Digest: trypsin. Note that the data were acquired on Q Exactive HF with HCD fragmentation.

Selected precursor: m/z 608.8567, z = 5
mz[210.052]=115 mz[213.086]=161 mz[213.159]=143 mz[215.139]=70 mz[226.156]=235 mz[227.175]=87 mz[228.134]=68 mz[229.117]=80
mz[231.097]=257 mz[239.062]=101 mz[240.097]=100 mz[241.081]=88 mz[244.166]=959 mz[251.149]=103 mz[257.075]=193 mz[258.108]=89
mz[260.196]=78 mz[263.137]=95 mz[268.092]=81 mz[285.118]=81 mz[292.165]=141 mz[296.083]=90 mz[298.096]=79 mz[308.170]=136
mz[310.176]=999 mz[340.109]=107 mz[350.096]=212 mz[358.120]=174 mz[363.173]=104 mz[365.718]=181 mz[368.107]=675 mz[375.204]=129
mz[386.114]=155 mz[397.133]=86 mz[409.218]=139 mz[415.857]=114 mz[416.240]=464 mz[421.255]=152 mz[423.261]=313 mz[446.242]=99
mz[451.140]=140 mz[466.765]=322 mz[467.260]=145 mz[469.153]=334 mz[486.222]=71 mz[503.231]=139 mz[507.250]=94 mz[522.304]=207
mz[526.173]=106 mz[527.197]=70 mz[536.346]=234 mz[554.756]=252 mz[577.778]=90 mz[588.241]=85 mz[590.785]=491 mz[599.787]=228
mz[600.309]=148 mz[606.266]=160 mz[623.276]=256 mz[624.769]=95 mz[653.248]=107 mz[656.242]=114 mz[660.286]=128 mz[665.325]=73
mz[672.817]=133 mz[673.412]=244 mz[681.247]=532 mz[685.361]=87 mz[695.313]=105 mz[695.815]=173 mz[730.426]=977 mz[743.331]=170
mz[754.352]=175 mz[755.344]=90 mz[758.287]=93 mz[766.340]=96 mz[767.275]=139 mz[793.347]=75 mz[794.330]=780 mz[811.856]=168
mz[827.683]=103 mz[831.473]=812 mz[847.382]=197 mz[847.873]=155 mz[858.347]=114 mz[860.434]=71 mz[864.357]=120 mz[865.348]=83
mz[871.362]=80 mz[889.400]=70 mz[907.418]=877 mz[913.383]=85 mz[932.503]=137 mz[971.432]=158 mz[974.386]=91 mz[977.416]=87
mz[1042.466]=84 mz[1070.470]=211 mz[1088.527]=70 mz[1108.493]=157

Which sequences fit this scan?
SNTEETC(+57.02)HQEMADYVHHLDHC(+57.02)AMPK
P(correct): 0.99

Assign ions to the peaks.
- 226.156: y2-H2O
- 244.166: y2
- 285.118: b3-H2O
- 375.204: y3
- 415.857: y10³⁺
- 446.242: y4
- 486.222: y8²⁺
- 503.231: y12³⁺
- 527.197: int(TC(+57.02)HQ)
- 554.756: y9²⁺
- 606.266: y5
- 623.276: y10²⁺
- 672.817: y11²⁺
- 743.331: y6
- 754.352: y12²⁺
- 758.287: b13-H2O²⁺
- 767.275: b13²⁺
- 811.856: y13²⁺
- 847.382: y14²⁺
- 858.347: y7
- 913.383: y22³⁺
- 971.432: y8
- 977.416: y16²⁺
- 1108.493: y9

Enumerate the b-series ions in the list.
b13.